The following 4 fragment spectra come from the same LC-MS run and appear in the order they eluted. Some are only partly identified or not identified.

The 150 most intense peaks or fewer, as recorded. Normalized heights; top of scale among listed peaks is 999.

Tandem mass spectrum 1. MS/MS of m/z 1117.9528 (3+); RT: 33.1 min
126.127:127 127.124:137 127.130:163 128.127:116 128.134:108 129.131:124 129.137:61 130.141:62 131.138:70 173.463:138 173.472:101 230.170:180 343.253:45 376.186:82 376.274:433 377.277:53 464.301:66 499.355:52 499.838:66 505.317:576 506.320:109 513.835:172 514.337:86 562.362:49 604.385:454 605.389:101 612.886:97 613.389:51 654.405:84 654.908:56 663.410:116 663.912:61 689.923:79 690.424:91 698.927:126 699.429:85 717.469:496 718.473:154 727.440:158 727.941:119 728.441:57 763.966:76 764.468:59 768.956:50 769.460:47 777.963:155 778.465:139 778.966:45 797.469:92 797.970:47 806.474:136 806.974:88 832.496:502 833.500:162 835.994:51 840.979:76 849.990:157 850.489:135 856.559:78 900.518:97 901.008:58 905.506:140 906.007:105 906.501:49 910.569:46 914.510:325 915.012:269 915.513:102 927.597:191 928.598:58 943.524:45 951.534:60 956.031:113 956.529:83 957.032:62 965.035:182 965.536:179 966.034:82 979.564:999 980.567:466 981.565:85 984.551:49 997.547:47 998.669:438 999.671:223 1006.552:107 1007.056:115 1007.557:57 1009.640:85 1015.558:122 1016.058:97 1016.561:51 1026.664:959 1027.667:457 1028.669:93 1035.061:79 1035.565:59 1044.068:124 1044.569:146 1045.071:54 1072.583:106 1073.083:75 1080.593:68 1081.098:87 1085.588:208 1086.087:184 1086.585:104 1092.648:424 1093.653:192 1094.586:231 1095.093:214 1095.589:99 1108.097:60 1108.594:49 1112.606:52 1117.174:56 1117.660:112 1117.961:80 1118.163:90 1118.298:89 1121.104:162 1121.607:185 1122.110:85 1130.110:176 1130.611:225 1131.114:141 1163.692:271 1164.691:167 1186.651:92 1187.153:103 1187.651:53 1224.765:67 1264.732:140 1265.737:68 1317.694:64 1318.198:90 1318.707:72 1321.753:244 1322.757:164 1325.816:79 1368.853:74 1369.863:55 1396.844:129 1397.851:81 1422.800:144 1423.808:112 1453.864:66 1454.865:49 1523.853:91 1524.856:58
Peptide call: (+229.16)-LRPFIAVPTTAGTGSETTGTAIFDLVEK(+229.16) selected as M+1
Assignment confidence: almost certain, 99%
Formula: C146[13C]8H250N34[15N]2O46; Protein: Sulfite reductase [NADPH] flavoprotein component-like protein (CTHT_0043350, G0S8T8); Protein's organism: Chaetomium thermophilum; Residues the ladder does not order: P3-I5
Ions assigned: 126.127 tag reporter; 127.124 tag reporter; 127.130 tag reporter; 128.127 tag reporter; 128.134 tag reporter; 129.131 tag reporter; 129.137 tag reporter; 130.141 tag reporter; 131.138 tag reporter; 230.170 tag ion; 343.253 b1; 376.186 int IFD; 376.274 y1; 377.277 y1 isotope; 464.301 b6^2; 499.355 b2; 505.317 y2; 506.320 y2 isotope; 513.835 b7^2; 514.337 b7^2 isotope; 562.362 b8^2; 604.385 y3; 605.389 y3 isotope; 612.886 b9^2; 613.389 b9^2 isotope; 654.405 b10-18^2; 654.908 b10-18^2 isotope; 663.410 b10^2; 663.912 b10^2 isotope; 689.923 b11-18^2; 690.424 b11-18^2 isotope; 698.927 b11^2; 699.429 b11^2 isotope; 717.469 y4; 718.473 y4 isotope; 727.440 b12^2; 727.941 b12^2 isotope; 728.441 b12^2 2nd isotope; 768.956 b13-18^2; 769.460 b13-18^2 isotope; 777.963 b13^2; 778.465 b13^2 isotope; 778.966 b13^2 2nd isotope; 797.469 b14-18^2; 797.970 b14-18^2 isotope; 806.474 b14^2; 806.974 b14^2 isotope; 832.496 y5; 833.500 y5 isotope; 840.979 b15-18^2; 849.990 b15^2; 850.489 b15^2 isotope; 856.559 b5; 905.506 b16-18^2; 906.007 b16-18^2 isotope; 906.501 b16-18^2 2nd isotope; 910.569 b6-17; 914.510 b16^2; 915.012 b16^2 isotope; 915.513 b16^2 2nd isotope; 927.597 b6; 928.598 b6 isotope; 956.031 b17-18^2; 956.529 b17-18^2 isotope; 957.032 b17-18^2 2nd isotope; 965.035 b17^2; 965.536 b17^2 isotope; 966.034 b17^2 2nd isotope; 979.564 y6; 980.567 y6 isotope; 981.565 y6 2nd isotope; 998.669 a7; 999.671 a7 isotope; 1006.552 b18-18^2; 1007.056 b18-18^2 isotope; 1007.557 b18-18^2 2nd isotope; 1009.640 b7-17; 1015.558 b18^2; 1016.058 b18^2 isotope; 1016.561 b18^2 2nd isotope; 1026.664 b7; 1027.667 b7 isotope; 1028.669 b7 2nd isotope; 1035.061 b19-18^2; 1035.565 b19-18^2 isotope; 1044.068 b19^2; 1044.569 b19^2 isotope; 1045.071 b19^2 2nd isotope; 1085.588 b20-18^2; 1086.087 b20-18^2 isotope; 1086.585 b20-18^2 2nd isotope; 1092.648 y7; 1093.653 y7 isotope; 1094.586 b20^2; 1095.093 b20^2 isotope; 1095.589 b20^2 2nd isotope; 1121.104 b21-18^2; 1121.607 b21-18^2 isotope; 1122.110 b21-18^2 2nd isotope; 1130.110 b21^2; 1130.611 b21^2 isotope; 1131.114 b21^2 2nd isotope; 1163.692 y8; 1164.691 y8 isotope; 1186.651 b22^2; 1187.153 b22^2 isotope; 1187.651 b22^2 2nd isotope; 1224.765 b9; 1264.732 y9; 1265.737 y9 isotope; 1317.694 b24^2; 1318.198 b24^2 isotope; 1318.707 b24^2 2nd isotope; 1321.753 y10; 1322.757 y10 isotope; 1325.816 b10; 1368.853 a11; 1369.863 a11 isotope; 1396.844 b11; 1397.851 b11 isotope; 1422.800 y11; 1423.808 y11 isotope; 1453.864 b12; 1454.865 b12 isotope; 1523.853 y12; 1524.856 y12 isotope

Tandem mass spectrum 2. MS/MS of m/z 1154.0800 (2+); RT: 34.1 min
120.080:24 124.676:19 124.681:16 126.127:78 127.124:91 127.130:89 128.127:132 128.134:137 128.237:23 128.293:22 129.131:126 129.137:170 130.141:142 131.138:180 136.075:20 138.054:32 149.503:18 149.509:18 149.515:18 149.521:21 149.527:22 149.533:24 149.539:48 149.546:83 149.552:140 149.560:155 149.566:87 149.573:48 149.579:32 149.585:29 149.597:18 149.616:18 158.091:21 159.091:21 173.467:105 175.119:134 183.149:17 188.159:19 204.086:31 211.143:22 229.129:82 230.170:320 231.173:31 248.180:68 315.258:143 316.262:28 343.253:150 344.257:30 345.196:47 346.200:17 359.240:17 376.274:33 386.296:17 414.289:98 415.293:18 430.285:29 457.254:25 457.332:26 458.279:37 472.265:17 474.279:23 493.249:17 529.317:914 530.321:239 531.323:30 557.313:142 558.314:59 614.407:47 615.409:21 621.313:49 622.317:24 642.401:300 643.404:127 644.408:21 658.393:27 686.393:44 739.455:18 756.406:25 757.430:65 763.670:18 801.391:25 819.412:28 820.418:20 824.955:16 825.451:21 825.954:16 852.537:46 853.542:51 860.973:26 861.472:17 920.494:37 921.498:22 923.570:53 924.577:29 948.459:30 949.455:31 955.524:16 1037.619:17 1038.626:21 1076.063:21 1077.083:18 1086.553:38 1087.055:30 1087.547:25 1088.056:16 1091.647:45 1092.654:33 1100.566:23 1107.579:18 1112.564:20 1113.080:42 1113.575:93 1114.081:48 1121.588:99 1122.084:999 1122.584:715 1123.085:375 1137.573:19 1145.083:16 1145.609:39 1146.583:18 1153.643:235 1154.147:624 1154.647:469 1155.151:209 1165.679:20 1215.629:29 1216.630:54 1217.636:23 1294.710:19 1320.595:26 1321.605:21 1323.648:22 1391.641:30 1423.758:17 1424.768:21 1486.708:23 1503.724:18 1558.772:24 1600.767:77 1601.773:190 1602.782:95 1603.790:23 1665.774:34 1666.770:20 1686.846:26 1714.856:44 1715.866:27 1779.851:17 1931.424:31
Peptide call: (+229.16)-IADIPLANQEEFDM(+15.99)WLR selected as M+1
Assignment confidence: less likely, 35%
Ions assigned: 120.080 immonium F; 126.127 tag reporter; 127.124 tag reporter; 127.130 tag reporter; 128.127 tag reporter; 128.134 tag reporter; 129.131 tag reporter; 129.137 tag reporter; 130.141 tag reporter; 131.138 tag reporter; 158.091 y1-17; 159.091 immonium W; 175.119 y1; 230.170 tag ion; 231.173 tag ion isotope; 315.258 a1; 316.262 a1 isotope; 343.253 b1; 344.257 b1 isotope; 386.296 a2; 414.289 b2; 415.293 b2 isotope; 457.254 y3-17; 474.279 y3; 529.317 b3; 530.321 b3 isotope; 531.323 b3 2nd isotope; 614.407 a4; 615.409 a4 isotope; 621.313 y4; 622.317 y4 isotope; 642.401 b4; 643.404 b4 isotope; 644.408 b4 2nd isotope; 739.455 b5; 819.412 y6-64; 820.418 y6-64 isotope; 852.537 b6; 853.542 b6 isotope; 923.570 b7; 924.577 b7 isotope; 948.459 y7-64; 949.455 y7-64 isotope; 1037.619 b8; 1038.626 b8 isotope; 1121.588 precursor-64^2; 1122.084 precursor-64^2 isotope; 1122.584 precursor-64^2 2nd isotope; 1123.085 precursor-64^2 3rd isotope; 1145.083 precursor-17^2; 1165.679 b9; 1294.710 b10; 1423.758 b11; 1424.768 b11 isotope; 1503.724 y12-64; 1600.767 y13-64; 1601.773 y13-64 isotope; 1602.782 y13-64 2nd isotope; 1603.790 y13-64 3rd isotope

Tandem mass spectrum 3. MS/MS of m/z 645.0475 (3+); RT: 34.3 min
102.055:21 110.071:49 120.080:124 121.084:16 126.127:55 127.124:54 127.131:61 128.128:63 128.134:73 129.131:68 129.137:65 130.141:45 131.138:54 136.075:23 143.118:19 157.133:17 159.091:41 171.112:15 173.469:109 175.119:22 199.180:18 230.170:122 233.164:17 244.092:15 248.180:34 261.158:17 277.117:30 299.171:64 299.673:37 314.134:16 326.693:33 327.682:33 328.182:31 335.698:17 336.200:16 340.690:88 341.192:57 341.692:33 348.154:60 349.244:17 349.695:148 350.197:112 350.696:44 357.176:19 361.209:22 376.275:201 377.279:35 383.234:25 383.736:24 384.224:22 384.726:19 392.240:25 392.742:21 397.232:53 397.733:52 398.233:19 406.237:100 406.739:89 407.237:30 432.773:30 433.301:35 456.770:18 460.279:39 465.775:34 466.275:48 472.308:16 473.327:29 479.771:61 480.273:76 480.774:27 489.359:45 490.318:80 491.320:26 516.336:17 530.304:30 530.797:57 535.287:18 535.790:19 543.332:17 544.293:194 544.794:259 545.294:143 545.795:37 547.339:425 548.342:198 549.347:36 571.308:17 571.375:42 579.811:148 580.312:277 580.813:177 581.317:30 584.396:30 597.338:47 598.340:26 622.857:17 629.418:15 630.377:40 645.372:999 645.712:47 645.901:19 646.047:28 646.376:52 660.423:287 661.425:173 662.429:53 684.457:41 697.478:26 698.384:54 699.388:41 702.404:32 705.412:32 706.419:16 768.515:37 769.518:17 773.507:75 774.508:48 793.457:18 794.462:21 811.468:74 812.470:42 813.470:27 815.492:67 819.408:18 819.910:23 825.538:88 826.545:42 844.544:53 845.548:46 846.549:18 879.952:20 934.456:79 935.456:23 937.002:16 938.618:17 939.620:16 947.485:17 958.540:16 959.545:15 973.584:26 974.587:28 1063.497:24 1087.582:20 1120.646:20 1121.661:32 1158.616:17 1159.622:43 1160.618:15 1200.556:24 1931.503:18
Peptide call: (+229.16)-MVHTLFEAILGNK(+229.16) selected as M+2
Assignment confidence: almost certain, 99%
Formula: C83[13C]8H149N19[15N]2O22S; Protein: Cutinase transcription factor 1 alpha-like protein (CTHT_0034060, G0S638); Protein's organism: Chaetomium thermophilum; Residues the ladder does not order: none
Ions assigned: 102.055 immonium E; 110.071 immonium H; 120.080 immonium F; 121.084 immonium F isotope; 126.127 tag reporter; 127.124 tag reporter; 127.131 tag reporter; 128.128 tag reporter; 128.134 tag reporter; 129.131 tag reporter; 129.137 tag reporter; 130.141 tag reporter; 131.138 tag reporter; 143.118 int LG-28; 171.112 int LG; 230.170 tag ion; 233.164 int LF-28; 261.158 int LF; 277.117 int FE; 299.171 b3^2; 299.673 b3^2 isotope; 340.690 b4-18^2; 341.192 b4-18^2 isotope; 341.692 b4-18^2 2nd isotope; 348.154 int FEA; 349.695 b4^2; 350.197 b4^2 isotope; 350.696 b4^2 2nd isotope; 361.209 b1; 376.275 y1; 377.279 y1 isotope; 397.232 b5-18^2; 397.733 b5-18^2 isotope; 398.233 b5-18^2 2nd isotope; 406.237 b5^2; 406.739 b5^2 isotope; 407.237 b5^2 2nd isotope; 460.279 b2; 472.308 y2-18; 479.771 b6^2; 480.273 b6^2 isotope; 480.774 b6^2 2nd isotope; 490.318 y2; 491.320 y2 isotope; 535.287 b7-18^2; 535.790 b7-18^2 isotope; 544.293 b7^2; 544.794 b7^2 isotope; 545.294 b7^2 2nd isotope; 545.795 b7^2 3rd isotope; 547.339 y3; 548.342 y3 isotope; 549.347 y3 2nd isotope; 579.811 b8^2; 580.312 b8^2 isotope; 580.813 b8^2 2nd isotope; 581.317 b8^2 3rd isotope; 597.338 b3; 598.340 b3 isotope; 660.423 y4; 661.425 y4 isotope; 662.429 y4 2nd isotope; 698.384 b4; 699.388 b4 isotope; 773.507 y5; 774.508 y5 isotope; 793.457 b5-18; 794.462 b5-18 isotope; 811.468 b5; 812.470 b5 isotope; 813.470 b5 2nd isotope; 844.544 y6; 845.548 y6 isotope; 846.549 y6 2nd isotope; 958.540 b6; 959.545 b6 isotope; 973.584 y7; 974.587 y7 isotope; 1087.582 b7; 1120.646 y8; 1158.616 b8; 1159.622 b8 isotope; 1160.618 b8 2nd isotope

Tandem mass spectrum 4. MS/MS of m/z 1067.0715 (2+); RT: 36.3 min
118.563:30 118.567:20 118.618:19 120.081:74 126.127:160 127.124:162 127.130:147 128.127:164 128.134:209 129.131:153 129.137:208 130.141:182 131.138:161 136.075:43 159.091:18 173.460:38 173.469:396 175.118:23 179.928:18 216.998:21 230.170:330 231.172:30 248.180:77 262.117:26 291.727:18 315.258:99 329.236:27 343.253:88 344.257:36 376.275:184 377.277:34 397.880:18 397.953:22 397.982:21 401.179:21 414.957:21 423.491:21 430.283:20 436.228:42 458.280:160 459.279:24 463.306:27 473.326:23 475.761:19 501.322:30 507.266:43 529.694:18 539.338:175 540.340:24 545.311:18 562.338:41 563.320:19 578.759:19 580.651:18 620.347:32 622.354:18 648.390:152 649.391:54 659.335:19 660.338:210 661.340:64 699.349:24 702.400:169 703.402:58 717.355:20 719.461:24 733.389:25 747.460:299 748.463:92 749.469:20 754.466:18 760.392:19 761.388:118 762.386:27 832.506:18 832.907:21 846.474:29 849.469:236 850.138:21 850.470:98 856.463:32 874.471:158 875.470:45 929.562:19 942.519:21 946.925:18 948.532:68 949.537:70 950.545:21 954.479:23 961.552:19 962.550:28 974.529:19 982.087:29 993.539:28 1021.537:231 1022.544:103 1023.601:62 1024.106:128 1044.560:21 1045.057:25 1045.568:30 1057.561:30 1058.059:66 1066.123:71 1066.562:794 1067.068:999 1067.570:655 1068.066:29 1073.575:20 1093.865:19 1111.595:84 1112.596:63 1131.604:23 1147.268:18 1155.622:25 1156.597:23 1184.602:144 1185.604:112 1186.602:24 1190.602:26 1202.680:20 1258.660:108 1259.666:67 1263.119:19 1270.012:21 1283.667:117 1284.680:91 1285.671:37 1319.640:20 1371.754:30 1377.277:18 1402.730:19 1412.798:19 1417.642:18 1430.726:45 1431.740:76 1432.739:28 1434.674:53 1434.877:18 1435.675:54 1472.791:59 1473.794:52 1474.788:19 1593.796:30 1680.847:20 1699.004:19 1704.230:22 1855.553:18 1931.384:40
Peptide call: (+229.16)-IDSDTLFYVFYYK(+229.16) selected as M+1
Assignment confidence: almost certain, 99%
Formula: C99[13C]8H152N16[15N]2O27; Protein: General negative regulator of transcription subunit (CTHT_0046170, G0S9K1); Protein's organism: Chaetomium thermophilum; Residues the ladder does not order: none
Ions assigned: 120.081 immonium F; 126.127 tag reporter; 127.124 tag reporter; 127.130 tag reporter; 128.127 tag reporter; 128.134 tag reporter; 129.131 tag reporter; 129.137 tag reporter; 130.141 tag reporter; 131.138 tag reporter; 136.075 immonium Y; 230.170 tag ion; 231.172 tag ion isotope; 315.258 a1; 343.253 b1; 344.257 b1 isotope; 376.275 y1; 377.277 y1 isotope; 430.283 a2; 458.280 b2; 459.279 b2 isotope; 539.338 y2; 540.340 y2 isotope; 545.311 b3; 660.338 b4; 661.340 b4 isotope; 702.400 y3; 703.402 y3 isotope; 733.389 a5; 761.388 b5; 762.386 b5 isotope; 846.474 a6; 849.469 y4; 850.470 y4 isotope; 856.463 b6-18; 874.471 b6; 875.470 b6 isotope; 948.532 y5; 949.537 y5 isotope; 950.545 y5 2nd isotope; 993.539 a7; 1021.537 b7; 1022.544 b7 isotope; 1057.561 precursor-18^2; 1058.059 precursor-17^2; 1066.562 precursor^2; 1067.068 precursor^2 isotope; 1067.570 precursor^2 2nd isotope; 1068.066 precursor^2 3rd isotope; 1111.595 y6; 1112.596 y6 isotope; 1156.597 a8; 1184.602 b8; 1185.604 b8 isotope; 1186.602 b8 2nd isotope; 1258.660 y7; 1259.666 y7 isotope; 1283.667 b9; 1284.680 b9 isotope; 1371.754 y8; 1430.726 b10; 1431.740 b10 isotope; 1432.739 b10 2nd isotope; 1472.791 y9; 1473.794 y9 isotope; 1474.788 y9 2nd isotope; 1593.796 b11

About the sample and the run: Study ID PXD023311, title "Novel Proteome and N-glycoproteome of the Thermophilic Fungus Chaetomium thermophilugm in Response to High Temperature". Organism: Thermochaetoides thermophila. Experimental condition: strain: CGMCC 3.17990; material: mycelium; medium: CCM medium; time: 3 days growth; temperature: 30, 50 and 55 °C mixed in one TMT set; fraction: 17. Digestion was done with trypsin. Instrument used: Q Exactive Plus. Fragmentation used: HCD.